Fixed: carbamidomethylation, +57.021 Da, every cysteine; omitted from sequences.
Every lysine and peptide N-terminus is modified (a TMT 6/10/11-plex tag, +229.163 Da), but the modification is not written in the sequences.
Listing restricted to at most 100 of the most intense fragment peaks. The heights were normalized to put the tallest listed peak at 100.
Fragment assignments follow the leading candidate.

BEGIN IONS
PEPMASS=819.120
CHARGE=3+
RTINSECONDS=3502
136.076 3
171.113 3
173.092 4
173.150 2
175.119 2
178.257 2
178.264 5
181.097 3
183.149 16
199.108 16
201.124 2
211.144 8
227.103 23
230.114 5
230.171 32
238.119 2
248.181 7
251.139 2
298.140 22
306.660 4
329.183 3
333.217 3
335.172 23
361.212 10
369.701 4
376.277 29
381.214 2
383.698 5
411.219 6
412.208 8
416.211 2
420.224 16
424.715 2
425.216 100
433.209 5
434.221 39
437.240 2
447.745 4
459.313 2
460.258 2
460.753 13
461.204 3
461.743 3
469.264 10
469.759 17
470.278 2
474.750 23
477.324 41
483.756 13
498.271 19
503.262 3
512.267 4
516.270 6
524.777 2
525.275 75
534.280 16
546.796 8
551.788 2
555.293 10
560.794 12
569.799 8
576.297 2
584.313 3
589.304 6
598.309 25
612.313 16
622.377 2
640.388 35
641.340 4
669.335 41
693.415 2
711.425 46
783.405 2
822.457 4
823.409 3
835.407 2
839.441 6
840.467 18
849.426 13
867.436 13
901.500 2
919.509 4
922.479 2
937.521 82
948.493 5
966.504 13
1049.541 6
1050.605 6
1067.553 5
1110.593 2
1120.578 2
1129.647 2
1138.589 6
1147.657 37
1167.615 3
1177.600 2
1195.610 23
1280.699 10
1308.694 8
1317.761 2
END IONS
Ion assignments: immonium Y at 136.076, int GL at 171.113, int TA at 173.092, int PT-18 at 181.097, int LP-28 at 183.149, int PT at 199.108, int TV at 201.124, int LP at 211.144, int PE at 227.103, int TAG at 230.114, cleaved tag at 230.171, int PEA at 298.140, b4^2+ at 306.660, int VTAG at 329.183, a1 at 333.217, b5^2+ at 335.172, b1 at 361.212, y1 at 376.277, b6^2+ at 383.698, b7-18^2+ at 425.216, b7^2+ at 434.221, int PLPE at 437.240, y2-18 at 459.313, y6-18^2+ at 460.258, y6-17^2+ at 460.753, int PEAY at 461.204, y6^2+ at 469.264, a2 at 470.278, b8-18^2+ at 474.750, y2 at 477.324, b8^2+ at 483.756, b2 at 498.271, b9-18^2+ at 525.275, b9^2+ at 534.280, b3 at 555.293, b10-18^2+ at 560.794, b10^2+ at 569.799, b11-18^2+ at 589.304, b11^2+ at 598.309, b4 at 612.313, y3-18 at 622.377, y3 at 640.388, a5 at 641.340, b5 at 669.335, y4-18 at 693.415, y4 at 711.425, y5-18 at 822.457, a7 at 839.441, y5 at 840.467, b7-18 at 849.426, b7 at 867.436, y6-18 at 919.509, y6 at 937.521, b8-18 at 948.493, b8 at 966.504, b9-18 at 1049.541, y7 at 1050.605, b9 at 1067.553, a10 at 1110.593, b10-18 at 1120.578, y8-18 at 1129.647, b10 at 1138.589, y8 at 1147.657, a11 at 1167.615, b11-18 at 1177.600, b11 at 1195.610, a12 at 1280.699, b12 at 1308.694, y10 at 1317.761
Proposed peptide: MHGGGPTVTAGLPLPEAYTK (very strong)
PTMs: only the fixed ones | Molecular formula: C105[13C]8H181N25[15N]2O31S | Explained intensity: 89% | Bond coverage: 19 of 19 | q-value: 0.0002 | Precursor neutral mass: 2454.338 Da

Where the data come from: The sample derives from Cricetulus griseus. Sample details: tmt channels: CHO-K1-IgG cells, CHL-YN-IgG cells, lung tissue (triplicates); fraction: 12. Enzyme used for proteolysis: trypsin. Spectra were recorded on Orbitrap Fusion Lumos using HCD fragmentation.